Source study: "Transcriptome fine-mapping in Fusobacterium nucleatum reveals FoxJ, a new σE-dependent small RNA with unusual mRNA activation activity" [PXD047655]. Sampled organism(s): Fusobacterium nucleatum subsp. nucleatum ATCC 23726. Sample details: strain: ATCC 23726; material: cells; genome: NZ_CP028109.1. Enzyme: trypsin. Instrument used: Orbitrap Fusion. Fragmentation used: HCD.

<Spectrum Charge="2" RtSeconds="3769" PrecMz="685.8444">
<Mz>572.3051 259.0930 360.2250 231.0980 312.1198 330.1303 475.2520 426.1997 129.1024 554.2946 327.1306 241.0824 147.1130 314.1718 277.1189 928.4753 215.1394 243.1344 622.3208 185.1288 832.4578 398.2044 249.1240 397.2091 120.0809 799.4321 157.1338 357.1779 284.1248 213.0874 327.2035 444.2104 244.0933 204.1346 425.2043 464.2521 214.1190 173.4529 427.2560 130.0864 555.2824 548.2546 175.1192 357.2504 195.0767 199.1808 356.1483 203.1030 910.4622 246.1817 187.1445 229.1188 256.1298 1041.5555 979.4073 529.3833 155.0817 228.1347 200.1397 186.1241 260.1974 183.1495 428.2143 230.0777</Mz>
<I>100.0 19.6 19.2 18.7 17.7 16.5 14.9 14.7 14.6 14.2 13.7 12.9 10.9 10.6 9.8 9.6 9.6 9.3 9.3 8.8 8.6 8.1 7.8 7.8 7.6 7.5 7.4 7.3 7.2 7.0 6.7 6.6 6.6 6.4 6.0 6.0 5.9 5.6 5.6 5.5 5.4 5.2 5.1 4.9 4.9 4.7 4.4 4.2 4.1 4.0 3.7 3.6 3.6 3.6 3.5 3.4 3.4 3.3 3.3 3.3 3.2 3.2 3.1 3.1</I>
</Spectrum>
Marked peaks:
- 147.11: y1
- 246.18: y2
- 360.23: y3
- 475.25: y4
- 572.31: y5
- 799.43: y7
- 928.48: y8
- 1041.56: y9
- 259.09: b2
- 330.13: b3
- 129.10: y1-H2O
- 130.09: y1-NH3
- 555.28: y5-NH3
- 910.46: y8-H2O
- 241.08: b2-H2O
- 312.12: b3-H2O
- 425.20: b4-H2O
- 231.10: a2
- 157.13: int(AI-CO)
- 185.13: int(AI)
- 186.12: int(NV-CO)
- 200.14: int(NI-CO)
- 213.09: int(PN[Deamidated])
- 214.12: int(NV)
- 215.14: int(IE-CO)
- 228.13: int(NI)
- 230.08: int(N[Deamidated]N)
- 243.13: int(IE)
- 244.09: int(EN)
- 314.17: int(EAI)
- 327.13: int(PN[Deamidated]N)
- 357.18: int(IEN)
- 426.20: int(PN[Deamidated]NV)
- 428.21: int(AIEN)
Rank 1: EEAIENIPN[Deamidated]NVK
Conf.: possible, 45%
Alternative assignments: EEALENIPN[Deamidated]NVK (possible, 45%)
Precursor neutral mass: 1369.674 Da